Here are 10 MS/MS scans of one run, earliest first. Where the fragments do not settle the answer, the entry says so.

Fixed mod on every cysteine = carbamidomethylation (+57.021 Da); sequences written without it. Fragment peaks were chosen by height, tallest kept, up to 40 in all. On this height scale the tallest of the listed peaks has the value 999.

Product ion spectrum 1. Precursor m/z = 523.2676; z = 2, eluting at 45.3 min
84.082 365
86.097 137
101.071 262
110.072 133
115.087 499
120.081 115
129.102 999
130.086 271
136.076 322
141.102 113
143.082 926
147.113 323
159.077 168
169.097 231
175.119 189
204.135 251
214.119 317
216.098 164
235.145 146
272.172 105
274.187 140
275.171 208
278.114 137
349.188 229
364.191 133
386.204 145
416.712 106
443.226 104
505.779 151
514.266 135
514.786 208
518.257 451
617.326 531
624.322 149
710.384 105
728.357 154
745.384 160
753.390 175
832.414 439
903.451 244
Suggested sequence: unassigned

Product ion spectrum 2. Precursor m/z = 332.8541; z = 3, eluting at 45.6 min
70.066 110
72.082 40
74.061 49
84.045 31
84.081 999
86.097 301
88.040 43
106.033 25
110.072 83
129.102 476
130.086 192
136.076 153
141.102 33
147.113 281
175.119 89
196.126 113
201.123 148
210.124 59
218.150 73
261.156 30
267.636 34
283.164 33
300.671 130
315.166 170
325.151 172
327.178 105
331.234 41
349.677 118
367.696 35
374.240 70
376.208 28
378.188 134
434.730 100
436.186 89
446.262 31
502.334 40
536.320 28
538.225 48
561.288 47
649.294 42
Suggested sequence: KLGHN[+0.9840]DLAK (confidence 99%)
Explained peaks: y1^2+ (74.06), imm. K-NH3 (84.08), imm. L/I (86.10), imm. D (88.04), imm. H (110.07), y1-H2O (129.10), y1-NH3 (130.09), b3-H2O^2+ (141.10), y1 (147.11), y2-NH3 (201.12), b4-NH3^2+ (210.12), y2 (218.15), b5-NH3^2+ (267.64), b6-NH3^2+ (325.15), parent-NH3^3+ (327.18), y3 (331.23), y6^2+ (349.68), y7^2+ (378.19), y8^2+ (434.73), y4 (446.26), y5 (561.29), b6-NH3 (649.29)

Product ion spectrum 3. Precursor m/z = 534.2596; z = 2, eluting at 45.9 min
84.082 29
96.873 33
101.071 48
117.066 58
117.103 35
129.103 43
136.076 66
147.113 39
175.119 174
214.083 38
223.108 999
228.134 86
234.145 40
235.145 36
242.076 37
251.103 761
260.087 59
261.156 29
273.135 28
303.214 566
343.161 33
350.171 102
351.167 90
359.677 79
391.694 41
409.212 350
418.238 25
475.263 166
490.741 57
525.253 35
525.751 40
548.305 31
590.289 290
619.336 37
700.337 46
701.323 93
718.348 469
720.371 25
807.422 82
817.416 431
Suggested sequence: SYVQDGN[+0.9840]KR (confidence 99%)
Explained peaks: imm. K-NH3 (84.08), imm. Q (101.07), imm. Y (136.08), y1 (175.12), a2 (223.11), int. VQ (228.13), b2 (251.10), y2 (303.21), int. VQD (343.16), b3 (350.17), y6-NH3^2+ (351.17), y6^2+ (359.68), y7^2+ (409.21), y3 (418.24), y4 (475.26), y8^2+ (490.74), parent-H2O^2+ (525.25), parent-NH3^2+ (525.75), y5 (590.29), y6-H2O (700.34), y6-NH3 (701.32), y6 (718.35), y7 (817.42)

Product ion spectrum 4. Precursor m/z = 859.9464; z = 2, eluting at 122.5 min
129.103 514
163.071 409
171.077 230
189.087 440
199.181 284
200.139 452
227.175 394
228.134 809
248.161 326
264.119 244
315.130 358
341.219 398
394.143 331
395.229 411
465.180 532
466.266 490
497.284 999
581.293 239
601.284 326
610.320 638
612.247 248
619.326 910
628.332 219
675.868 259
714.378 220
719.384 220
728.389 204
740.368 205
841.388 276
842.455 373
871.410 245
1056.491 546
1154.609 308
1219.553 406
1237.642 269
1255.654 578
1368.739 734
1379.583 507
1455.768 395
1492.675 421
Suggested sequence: LLVERPEDTTTLSTSG (confidence 90%)
Explained peaks: y2 (163.07), a2 (199.18), b2 (227.18), y3 (264.12), b11-H2O^2+ (619.33), b11^2+ (628.33), b12-H2O^2+ (675.87), b13-H2O^2+ (719.38), b13^2+ (728.39), b10 (1154.61), b11-H2O (1237.64), b11 (1255.65), b12 (1368.74), b13 (1455.77)

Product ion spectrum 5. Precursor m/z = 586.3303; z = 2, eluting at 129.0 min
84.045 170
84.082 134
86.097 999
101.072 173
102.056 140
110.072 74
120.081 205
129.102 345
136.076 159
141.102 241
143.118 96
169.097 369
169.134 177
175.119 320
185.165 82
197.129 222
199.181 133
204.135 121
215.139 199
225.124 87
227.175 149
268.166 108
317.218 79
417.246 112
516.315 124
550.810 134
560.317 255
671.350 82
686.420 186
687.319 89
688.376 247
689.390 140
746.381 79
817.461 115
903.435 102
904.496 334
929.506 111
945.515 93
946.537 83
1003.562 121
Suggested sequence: unknown

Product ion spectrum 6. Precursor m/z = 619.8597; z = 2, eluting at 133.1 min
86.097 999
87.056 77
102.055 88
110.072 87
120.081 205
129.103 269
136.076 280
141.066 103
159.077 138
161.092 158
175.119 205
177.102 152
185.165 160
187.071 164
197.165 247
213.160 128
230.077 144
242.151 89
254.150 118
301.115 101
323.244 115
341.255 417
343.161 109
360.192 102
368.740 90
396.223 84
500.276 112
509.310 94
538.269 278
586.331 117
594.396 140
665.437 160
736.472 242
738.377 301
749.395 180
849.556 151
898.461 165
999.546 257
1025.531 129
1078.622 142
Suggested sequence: KVLPGVAALNDAA (confidence 99%)
Explained peaks: imm. L/I (86.10), imm. N (87.06), y2 (161.09), int. VAA (242.15), int. PGV (254.15), int. NDA (301.12), b3-H2O (323.24), b3 (341.26), int. LND (343.16), b8^2+ (368.74), int. PGVAA (396.22), int. PGVAAL (509.31), b6 (594.40), b7 (665.44), b8 (736.47), b9 (849.56), y10 (898.46), b11 (1078.62)

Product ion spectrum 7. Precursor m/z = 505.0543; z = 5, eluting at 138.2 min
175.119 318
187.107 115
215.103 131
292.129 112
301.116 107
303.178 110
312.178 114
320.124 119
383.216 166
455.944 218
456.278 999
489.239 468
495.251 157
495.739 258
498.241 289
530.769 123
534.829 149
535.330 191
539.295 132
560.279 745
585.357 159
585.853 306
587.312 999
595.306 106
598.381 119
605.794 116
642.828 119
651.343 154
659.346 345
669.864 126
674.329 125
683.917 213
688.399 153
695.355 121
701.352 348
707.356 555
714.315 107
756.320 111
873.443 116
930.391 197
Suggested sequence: VDGQPLRIPFDHTLTDSEDAHR selected as M+2 (confidence 90%)
Explained peaks: y1 (175.12), a2 (187.11), b2 (215.10), int. DGQ (301.12), y2 (312.18), y3 (383.22), y4 (498.24), y18^3+ (707.36), y6 (714.32), y8 (930.39)

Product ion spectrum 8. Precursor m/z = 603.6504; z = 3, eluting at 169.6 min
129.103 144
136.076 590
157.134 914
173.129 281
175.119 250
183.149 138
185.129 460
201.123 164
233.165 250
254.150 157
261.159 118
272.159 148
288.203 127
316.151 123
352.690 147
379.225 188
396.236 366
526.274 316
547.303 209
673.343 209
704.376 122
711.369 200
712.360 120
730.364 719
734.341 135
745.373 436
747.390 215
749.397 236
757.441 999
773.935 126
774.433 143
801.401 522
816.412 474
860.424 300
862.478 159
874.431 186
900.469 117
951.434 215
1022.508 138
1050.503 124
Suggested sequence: RFEVATSCVPLMAGLR selected as M+2 (confidence 80%)
Explained peaks: y1 (175.12), int. VAT-H2O (254.15), int. VAT (272.16), y2 (288.20), b6^2+ (352.69), y7^2+ (379.23), y5 (547.30), b6 (704.38), y7 (757.44), b8 (951.43), a9 (1022.51), b9 (1050.50)

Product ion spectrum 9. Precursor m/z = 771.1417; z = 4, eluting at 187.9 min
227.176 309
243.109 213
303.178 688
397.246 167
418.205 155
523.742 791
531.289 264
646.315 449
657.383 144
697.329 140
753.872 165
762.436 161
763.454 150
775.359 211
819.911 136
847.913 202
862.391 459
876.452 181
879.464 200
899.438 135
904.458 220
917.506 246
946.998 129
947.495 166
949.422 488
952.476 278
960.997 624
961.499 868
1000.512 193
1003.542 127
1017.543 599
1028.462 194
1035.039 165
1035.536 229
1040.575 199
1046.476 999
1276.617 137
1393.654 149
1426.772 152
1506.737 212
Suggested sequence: LLSTIPDHVAELHPSFYLPSSEDLDQR selected as M+2 (confidence 99%)
Explained peaks: b2 (227.18), y2 (303.18), b4-H2O (397.25), y3 (418.21), y9^2+ (523.74), y4 (531.29), y5 (646.32), y6 (775.36), y7 (862.39), b16^2+ (879.46), y8 (949.42), b17^2+ (961.00), b17^2+ 13C (961.50), b18^2+ (1017.54), y9-H2O (1028.46), y9 (1046.48), y22^2+ (1276.62), b13 (1426.77)

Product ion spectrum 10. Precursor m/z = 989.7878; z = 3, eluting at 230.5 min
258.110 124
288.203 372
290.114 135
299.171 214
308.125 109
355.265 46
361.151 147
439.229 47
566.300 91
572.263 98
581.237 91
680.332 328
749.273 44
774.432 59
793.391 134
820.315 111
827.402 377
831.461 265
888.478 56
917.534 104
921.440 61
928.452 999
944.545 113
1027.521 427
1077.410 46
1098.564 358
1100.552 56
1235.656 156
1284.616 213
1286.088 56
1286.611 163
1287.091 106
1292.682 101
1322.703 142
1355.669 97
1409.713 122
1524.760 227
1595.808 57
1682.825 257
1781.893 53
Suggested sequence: GYSAW[+15.9949]VLGAAEGFDGDAGEAVTFNYDLR (confidence 40%)
Explained peaks: int. AEG (258.11), y2 (288.20), b3-H2O (290.11), b3 (308.13), b4-H2O (361.15), y4 (566.30), b5 (581.24), y5 (680.33), b7 (793.39), y6 (827.40), b9 (921.44), y7 (928.45), y8 (1027.52), y9 (1098.56), y11 (1284.62), y24-H2O^2+ (1286.09), y12 (1355.67)

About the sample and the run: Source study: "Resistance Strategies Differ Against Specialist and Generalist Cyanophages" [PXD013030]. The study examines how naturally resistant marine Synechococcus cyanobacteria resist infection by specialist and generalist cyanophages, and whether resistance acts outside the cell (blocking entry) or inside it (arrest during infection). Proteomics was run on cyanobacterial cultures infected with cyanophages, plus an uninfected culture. Sample details: organism: Synechococcus; treatment: cyanophage infection. Enzyme: trypsin. Mass spectrometer Q Exactive, fragmentation HCD.